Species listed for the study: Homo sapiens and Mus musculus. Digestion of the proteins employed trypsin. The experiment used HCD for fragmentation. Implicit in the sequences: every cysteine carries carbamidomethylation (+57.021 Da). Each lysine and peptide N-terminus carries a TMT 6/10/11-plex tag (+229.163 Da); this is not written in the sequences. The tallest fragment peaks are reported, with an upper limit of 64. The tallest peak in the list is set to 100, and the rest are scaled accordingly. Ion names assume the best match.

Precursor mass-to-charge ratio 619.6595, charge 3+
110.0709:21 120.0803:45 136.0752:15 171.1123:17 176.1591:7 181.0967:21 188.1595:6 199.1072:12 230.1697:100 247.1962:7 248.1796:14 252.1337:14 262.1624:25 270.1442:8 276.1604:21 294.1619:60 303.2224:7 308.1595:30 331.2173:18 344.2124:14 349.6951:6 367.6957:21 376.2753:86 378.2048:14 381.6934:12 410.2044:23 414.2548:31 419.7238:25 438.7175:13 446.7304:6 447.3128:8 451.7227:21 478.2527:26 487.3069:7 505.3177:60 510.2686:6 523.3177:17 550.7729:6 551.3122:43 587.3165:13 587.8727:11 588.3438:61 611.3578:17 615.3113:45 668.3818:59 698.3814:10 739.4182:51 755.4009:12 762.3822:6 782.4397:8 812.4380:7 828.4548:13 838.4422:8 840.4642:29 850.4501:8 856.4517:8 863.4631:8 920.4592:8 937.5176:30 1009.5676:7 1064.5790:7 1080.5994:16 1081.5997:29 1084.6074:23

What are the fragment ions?
mz,ion
110.0709,imm. H
120.0803,imm. F
136.0752,imm. Y
171.1123,TP-CO internal
181.0967,TP-H2O internal
199.1072,TP internal
230.1697,whole tag
252.1337,PTA-H2O internal
270.1442,PTA internal
303.2224,a1
308.1595,b3++
331.2173,b1
376.2753,y1
381.6934,b4++
410.2044,b5++
414.2548,b2-CH4SO
451.7227,b6-H2O++
478.2527,b2
487.3069,y2-H2O
505.3177,y2
550.7729,b8-H2O++
551.3122,b3-CH4SO
587.3165,a3
615.3113,b3
668.3818,y3
698.3814,b4-CH4SO
739.4182,y4
755.4009,b5-CH4SO
762.3822,b4
840.4642,y5
856.4517,b6-CH4SO
937.5176,y6

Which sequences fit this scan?
TM[Oxidation]HFGTPTAYEK
ID confidence: 0.99